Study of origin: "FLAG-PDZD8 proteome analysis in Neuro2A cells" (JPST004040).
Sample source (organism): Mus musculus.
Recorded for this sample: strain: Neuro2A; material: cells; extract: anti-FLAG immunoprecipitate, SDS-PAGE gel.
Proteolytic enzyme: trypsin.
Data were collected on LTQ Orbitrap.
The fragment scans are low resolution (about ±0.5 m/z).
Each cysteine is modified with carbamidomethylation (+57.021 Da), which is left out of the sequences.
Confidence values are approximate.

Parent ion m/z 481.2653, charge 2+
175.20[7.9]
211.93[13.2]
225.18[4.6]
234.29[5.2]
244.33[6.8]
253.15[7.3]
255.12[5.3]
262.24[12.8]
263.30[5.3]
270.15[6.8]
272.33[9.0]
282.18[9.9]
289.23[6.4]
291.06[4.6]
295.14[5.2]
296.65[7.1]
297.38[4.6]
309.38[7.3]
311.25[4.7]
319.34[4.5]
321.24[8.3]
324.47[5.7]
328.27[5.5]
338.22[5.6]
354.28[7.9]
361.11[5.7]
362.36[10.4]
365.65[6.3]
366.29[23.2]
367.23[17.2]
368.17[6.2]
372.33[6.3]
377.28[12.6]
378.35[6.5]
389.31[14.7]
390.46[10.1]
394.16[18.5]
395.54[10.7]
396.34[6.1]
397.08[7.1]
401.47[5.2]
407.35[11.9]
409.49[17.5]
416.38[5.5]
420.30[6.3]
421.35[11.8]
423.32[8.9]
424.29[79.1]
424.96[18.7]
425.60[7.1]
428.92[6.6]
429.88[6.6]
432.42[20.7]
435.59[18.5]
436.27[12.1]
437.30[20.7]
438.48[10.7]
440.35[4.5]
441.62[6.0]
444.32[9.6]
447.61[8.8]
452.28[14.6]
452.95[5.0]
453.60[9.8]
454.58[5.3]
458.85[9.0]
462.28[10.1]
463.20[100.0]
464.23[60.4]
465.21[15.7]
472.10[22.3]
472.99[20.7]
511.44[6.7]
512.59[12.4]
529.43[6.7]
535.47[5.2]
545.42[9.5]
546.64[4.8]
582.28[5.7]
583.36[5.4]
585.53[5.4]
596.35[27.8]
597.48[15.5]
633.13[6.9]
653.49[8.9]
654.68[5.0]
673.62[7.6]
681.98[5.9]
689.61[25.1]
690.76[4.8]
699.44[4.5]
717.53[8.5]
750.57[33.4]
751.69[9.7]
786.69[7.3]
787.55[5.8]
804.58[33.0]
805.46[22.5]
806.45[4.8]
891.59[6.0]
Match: GGPPGPPINR (prob. 75%)
Neutral mass: 960.516 Da
Ions assigned:
y1 175.20
b3 211.93
y2 289.23
b4-H2O 291.06
b5 366.29
y8²⁺ 424.29
b6 463.20
y5 596.35
y6 653.49
y6 iso1 654.68
y7 750.57
y7 iso1 751.69